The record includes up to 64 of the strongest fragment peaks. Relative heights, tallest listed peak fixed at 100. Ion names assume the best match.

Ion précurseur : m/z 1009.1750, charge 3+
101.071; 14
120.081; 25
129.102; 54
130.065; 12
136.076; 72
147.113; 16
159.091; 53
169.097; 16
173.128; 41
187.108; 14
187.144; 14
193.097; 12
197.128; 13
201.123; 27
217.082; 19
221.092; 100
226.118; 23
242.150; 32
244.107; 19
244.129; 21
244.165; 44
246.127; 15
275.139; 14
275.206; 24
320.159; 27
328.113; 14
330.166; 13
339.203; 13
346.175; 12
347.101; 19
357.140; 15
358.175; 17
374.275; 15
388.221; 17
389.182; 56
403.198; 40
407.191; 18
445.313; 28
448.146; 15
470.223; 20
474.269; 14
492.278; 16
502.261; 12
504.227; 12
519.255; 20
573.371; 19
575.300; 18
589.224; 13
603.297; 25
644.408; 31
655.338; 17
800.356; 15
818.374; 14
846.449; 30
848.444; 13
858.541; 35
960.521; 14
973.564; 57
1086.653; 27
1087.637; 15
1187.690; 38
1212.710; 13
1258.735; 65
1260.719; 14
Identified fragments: 221.092 b2; 136.076 Imm-Y; 1258.735 y12; 973.564 y9; 389.182 b4-H2O; 129.102 y1-H2O; 159.091 Imm-W; 173.128 internal SI-CO; 1187.690 y11; 858.541 y8; 644.408 y6; 445.313 y4; 320.159 b3; 201.123 internal SI; 1086.653 y10; 275.206 y2; 226.118 internal GVS-H2O; 244.129 internal GVS; 217.082 internal TD; 244.107 internal GW; 347.101 internal DAC[Carbamidomethyl]; 573.371 y5; 407.191 b4; 169.097 internal VS-H2O; 147.113 y1; 448.146 internal TDAC[Carbamidomethyl]; 374.275 y3; 187.108 internal VS; 101.071 Imm-Q; 330.166 internal ITD; 502.261 b5-H2O; 193.097 a2
Best match: YGVSITDAC[Carbamidomethyl]IGWEDTVATLDTLAQAVKK - secure, 99%
Molecular formula: C133H213N33O45S
Calculated mass: 3024.5114 Da
Precursor mass error: -2.7 ppm
Explained intensity: 63%
Source protein: Phospho-2-dehydro-3-deoxyheptonate aldolase (aro-7, Q7SCQ0)
Protein positions: 338-365
Species: Neurospora crassa
Residues the ladder does not order: Y1-G2, I5-V16, T21-L22

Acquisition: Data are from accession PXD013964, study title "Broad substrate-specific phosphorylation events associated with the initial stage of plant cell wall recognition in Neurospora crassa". The sample was prepared from Neurospora crassa. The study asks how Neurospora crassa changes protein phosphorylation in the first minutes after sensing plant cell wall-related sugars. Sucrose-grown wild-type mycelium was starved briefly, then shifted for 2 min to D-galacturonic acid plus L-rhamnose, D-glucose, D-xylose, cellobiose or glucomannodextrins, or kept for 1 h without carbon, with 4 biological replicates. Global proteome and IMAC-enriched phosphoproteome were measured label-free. Sample details: strain: FGSC 2489; genotype: wild type; medium: Vogel's salts, pre-grown on 2% sucrose; treatment: glucomannodextrins; dose: 2 mM; time: 2 minute. The protease used was trypsin. Measured on Q Exactive.